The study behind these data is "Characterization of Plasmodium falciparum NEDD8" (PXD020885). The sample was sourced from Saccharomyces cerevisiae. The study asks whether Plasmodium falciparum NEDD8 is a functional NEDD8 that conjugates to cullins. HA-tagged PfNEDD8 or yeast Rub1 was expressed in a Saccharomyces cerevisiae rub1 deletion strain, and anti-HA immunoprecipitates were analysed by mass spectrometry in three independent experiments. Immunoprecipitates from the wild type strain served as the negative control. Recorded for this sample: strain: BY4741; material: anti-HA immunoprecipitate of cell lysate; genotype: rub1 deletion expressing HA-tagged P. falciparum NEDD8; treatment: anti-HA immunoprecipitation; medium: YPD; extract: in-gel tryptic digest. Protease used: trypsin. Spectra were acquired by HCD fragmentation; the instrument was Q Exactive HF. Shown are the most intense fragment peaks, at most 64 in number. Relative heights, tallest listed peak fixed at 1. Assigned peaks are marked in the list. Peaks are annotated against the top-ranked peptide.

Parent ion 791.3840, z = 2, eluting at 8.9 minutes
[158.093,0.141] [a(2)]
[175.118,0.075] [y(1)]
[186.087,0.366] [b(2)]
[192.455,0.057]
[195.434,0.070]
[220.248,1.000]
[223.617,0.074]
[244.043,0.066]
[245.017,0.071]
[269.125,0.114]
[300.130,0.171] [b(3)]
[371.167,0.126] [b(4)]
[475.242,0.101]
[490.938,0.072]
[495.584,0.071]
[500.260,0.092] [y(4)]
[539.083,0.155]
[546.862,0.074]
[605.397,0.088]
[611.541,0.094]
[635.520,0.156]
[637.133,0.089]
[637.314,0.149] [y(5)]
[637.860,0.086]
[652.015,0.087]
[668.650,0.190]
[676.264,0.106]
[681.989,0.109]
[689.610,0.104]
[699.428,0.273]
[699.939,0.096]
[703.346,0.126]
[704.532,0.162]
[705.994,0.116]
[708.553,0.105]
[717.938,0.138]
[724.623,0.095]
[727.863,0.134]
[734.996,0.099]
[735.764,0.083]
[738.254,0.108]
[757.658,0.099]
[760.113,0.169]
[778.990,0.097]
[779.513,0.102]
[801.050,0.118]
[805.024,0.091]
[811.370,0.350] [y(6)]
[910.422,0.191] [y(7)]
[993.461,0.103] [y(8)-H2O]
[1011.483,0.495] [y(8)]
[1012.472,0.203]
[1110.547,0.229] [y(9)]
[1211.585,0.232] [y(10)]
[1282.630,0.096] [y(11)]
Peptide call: NANATVTVC[Propionamide]HSHTR
Posterior probability: 90%
Lower-ranked matches: n/a
Modified residues: propionamide on C9; Chemical formula: C63H104N24O22S; Calculated mass: 1580.7478 Da; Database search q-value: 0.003; Protein: C-1-tetrahydrofolate synthase, mitochondrial (MIS1, P09440); Protein's organism: Saccharomyces cerevisiae; Observed mass: 1580.753 Da